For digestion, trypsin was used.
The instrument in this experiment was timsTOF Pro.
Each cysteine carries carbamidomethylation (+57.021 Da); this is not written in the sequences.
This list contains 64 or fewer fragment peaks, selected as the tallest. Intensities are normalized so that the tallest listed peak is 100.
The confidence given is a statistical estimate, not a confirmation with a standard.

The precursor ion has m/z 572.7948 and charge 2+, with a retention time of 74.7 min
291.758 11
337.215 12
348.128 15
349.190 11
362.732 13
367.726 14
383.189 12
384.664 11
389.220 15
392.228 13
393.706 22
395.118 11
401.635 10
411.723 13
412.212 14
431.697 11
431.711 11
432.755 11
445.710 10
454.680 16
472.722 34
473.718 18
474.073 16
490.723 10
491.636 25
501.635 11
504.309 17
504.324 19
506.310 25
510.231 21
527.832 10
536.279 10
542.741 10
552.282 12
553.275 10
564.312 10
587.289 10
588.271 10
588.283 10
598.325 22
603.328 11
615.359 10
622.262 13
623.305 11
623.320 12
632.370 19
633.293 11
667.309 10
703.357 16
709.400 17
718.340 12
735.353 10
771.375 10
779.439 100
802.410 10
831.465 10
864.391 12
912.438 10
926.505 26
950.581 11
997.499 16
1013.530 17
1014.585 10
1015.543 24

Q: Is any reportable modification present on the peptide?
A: No modification to report.

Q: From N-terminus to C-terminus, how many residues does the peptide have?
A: It contains 9 residues.

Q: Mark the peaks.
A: 779.439 -> y6; 926.505 -> y7; 504.324 -> y4; 632.370 -> y5; 1013.530 -> y8; 348.128 -> b3-H2O; 615.359 -> y5-NH3

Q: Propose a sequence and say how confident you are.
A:
- MSFFQLLMK | 99%

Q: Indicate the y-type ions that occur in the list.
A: y4, y5, y6, y7 and y8.

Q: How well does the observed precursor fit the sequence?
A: The computed m/z is 572.7983; the error is therefore -6.1 ppm.

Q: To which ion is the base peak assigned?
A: You are looking at y6 at m/z 779.439, which corresponds to the last 6 residues (FQLLMK), charge 1+.

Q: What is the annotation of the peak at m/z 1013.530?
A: Peak at m/z 1013.530, assigned y8: the last 8 residues (SFFQLLMK), charge 1+.